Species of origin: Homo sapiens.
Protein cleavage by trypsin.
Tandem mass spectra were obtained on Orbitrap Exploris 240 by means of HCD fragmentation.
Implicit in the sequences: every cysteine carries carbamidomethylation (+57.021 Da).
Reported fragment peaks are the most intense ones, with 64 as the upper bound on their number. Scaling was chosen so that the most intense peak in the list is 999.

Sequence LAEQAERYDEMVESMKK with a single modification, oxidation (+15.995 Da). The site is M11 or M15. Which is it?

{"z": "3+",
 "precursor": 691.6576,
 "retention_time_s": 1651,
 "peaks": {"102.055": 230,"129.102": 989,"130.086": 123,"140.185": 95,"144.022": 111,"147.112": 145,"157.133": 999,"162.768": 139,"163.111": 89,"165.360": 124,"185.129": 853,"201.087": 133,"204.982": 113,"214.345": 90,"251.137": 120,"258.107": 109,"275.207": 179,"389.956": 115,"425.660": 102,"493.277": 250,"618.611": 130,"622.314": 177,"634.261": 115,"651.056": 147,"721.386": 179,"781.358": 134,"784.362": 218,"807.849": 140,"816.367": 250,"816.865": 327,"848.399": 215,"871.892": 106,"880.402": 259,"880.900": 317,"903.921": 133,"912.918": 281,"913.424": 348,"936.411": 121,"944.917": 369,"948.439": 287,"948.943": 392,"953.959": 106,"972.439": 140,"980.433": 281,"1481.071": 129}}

Placement on M11 fits y4 at 493.277, y5 at 622.314 and y6 at 721.386; placement on M15 does not. With the modification at M11, the peptide reads LAEQAERYDEM[Oxidation]VESMKK.

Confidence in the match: secure
Annotation:
ion	m/z
y1	147.112
y2	275.207
y4	493.277
y5	622.314
y6	721.386
y13++	816.367
y14++	880.402
y15++	944.917
y16++	980.433
b2	185.129
y1-H2O	129.102
y1-NH3	130.086
y13-NH3++	807.849
y14-CH4SO++	848.399
y14-NH3++	871.892
y15-CH4SO++	912.918
y15-NH3++	936.411
y16-CH4SO++	948.439
a2	157.133
AE internal	201.087
EQ internal	258.107
Imm-E	102.055
y13++ 13C	816.865
y14++ 13C	880.900
y15-CH4SO++ 13C	913.424
y16-CH4SO++ 13C	948.943